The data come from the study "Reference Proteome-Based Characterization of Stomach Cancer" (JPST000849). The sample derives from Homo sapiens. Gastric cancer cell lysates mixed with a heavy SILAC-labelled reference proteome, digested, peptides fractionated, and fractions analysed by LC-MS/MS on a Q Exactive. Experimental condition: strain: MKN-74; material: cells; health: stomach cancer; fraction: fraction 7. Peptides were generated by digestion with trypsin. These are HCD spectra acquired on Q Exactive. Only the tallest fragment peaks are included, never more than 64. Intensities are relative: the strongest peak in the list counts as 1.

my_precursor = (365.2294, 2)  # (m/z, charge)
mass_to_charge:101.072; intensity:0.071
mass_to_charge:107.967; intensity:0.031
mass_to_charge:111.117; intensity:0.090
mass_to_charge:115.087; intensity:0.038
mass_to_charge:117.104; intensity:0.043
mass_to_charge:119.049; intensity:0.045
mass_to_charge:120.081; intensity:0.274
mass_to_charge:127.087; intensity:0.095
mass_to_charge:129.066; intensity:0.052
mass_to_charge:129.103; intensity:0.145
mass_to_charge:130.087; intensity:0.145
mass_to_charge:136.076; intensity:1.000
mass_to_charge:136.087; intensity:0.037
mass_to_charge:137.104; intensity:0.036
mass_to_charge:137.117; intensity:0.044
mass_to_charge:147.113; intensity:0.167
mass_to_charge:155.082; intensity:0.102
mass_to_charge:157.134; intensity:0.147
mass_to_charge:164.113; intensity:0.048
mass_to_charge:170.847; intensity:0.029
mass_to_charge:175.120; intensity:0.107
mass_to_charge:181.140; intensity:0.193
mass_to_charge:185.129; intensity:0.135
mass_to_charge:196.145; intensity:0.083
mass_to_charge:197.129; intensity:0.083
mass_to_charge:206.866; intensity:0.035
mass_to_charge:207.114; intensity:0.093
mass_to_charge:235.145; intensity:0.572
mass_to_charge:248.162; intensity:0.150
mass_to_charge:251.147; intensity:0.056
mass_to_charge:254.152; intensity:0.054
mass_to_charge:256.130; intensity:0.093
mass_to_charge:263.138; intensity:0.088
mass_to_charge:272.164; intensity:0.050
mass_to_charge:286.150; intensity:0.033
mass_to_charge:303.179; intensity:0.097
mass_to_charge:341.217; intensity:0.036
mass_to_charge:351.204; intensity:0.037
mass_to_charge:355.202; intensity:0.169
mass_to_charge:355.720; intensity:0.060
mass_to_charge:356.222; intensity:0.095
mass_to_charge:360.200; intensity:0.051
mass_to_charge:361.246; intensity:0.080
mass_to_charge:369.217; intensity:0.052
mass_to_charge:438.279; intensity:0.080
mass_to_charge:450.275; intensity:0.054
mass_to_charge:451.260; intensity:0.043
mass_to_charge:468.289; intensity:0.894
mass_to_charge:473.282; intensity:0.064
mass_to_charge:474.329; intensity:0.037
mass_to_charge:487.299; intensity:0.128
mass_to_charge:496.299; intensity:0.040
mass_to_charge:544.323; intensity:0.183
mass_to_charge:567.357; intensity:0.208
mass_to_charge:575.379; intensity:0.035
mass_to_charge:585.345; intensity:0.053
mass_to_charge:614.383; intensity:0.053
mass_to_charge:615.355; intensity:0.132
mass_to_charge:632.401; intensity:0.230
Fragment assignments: 127.087 a2 | 129.103 y1-H2O | 130.087 y1-NH3 | 147.113 y1 | 155.082 b2 | 248.162 y2 | 256.130 b3 | 341.217 a4 | 351.204 b4-H2O | 356.222 parent-H2O²⁺ | 361.246 y3 | 369.217 b4 | 474.329 y4 | 575.379 y5 | 632.401 y6
Suggested sequence: PGTILTK (prob. 0.99)
Chemical formula: C33H60N8O10; Calculated mass: 728.4432 Da; Error: +1.4 ppm; Explained intensity: 20%; Cleavages seen: 6 of 6; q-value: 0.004; Protein match: Probable ATP-dependent RNA helicase DDX23 (DDX23, Q9BUQ8); Protein's organism: Homo sapiens; Measured neutral mass: 728.444 Da